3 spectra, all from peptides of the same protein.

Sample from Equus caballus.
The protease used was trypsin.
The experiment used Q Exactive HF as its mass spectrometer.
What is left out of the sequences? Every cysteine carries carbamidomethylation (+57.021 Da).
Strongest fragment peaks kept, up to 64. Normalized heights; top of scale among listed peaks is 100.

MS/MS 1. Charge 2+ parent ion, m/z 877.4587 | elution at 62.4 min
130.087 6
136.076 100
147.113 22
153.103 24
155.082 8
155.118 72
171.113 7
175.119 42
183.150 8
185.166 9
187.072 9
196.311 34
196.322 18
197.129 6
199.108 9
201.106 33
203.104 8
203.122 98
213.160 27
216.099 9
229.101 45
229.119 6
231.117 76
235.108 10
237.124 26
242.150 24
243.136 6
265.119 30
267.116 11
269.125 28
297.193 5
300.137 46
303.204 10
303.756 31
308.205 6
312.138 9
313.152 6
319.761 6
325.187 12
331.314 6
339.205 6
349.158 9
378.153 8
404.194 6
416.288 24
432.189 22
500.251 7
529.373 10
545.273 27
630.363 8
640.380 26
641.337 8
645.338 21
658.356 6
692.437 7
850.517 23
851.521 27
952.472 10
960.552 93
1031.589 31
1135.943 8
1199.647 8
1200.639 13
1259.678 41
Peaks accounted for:
147.11	y1 +K
303.20	y3 +GV
416.29	y4 +I
529.37	y5 +L
692.44	y6 +Y
960.55	y9 +PGN
1031.59	y10 +A
1259.68	y12 +PM
231.12	b2 +VM
130.09	y1-NH3
203.12	a2
269.13	internal PGN
300.14	internal PMA
432.19	internal PGNY
545.27	internal PGNYL
658.36	internal PGNYLI
136.08	immonium Y
Matches:
* VMYTPMAPGNYLIGVK: confident, 99%

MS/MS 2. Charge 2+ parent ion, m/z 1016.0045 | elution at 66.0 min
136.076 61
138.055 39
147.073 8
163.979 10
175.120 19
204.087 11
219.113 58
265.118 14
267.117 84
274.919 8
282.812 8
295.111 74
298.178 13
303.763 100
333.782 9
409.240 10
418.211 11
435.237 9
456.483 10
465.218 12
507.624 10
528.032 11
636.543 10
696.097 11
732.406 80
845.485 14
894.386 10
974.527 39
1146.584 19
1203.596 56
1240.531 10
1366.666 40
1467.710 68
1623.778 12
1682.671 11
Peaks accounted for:
175.12	y1 +R
435.24	y3 +PY
732.41	y6 +PLS
845.49	y7 +I
974.53	y8 +E
1146.58	y10 +GD
1203.60	y11 +G
1366.67	y12 +Y
1467.71	y13 +T
1623.78	y15 +GV
295.11	b2 +YM
465.22	b4 +IG
418.21	y3-NH3
267.12	a2
265.12	internal TY
298.18	internal PLS
136.08	immonium Y
Matches:
* YMIGVTYGGDEIPLSPYR: confident, 99%

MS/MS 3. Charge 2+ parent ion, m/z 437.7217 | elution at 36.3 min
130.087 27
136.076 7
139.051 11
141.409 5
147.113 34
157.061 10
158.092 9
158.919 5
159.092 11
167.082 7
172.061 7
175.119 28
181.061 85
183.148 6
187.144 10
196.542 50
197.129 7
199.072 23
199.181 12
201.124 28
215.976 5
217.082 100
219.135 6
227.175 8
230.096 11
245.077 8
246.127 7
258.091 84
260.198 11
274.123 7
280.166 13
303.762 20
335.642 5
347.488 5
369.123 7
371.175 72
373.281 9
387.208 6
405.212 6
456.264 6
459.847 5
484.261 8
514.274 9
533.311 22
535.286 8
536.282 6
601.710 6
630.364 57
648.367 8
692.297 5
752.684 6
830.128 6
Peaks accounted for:
147.11	y1 +K
260.20	y2 +L
373.28	y3 +L
533.31	y4 +C
630.36	y5 +P
245.08	b2 +DE
130.09	y1-NH3
217.08	a2
371.18	internal PCL
387.21	internal CLL
484.26	internal PCLL
Matches:
* DEPCLLK: confident, 98%

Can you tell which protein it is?
Filamin B (FLNB, A0A5F5PVA4).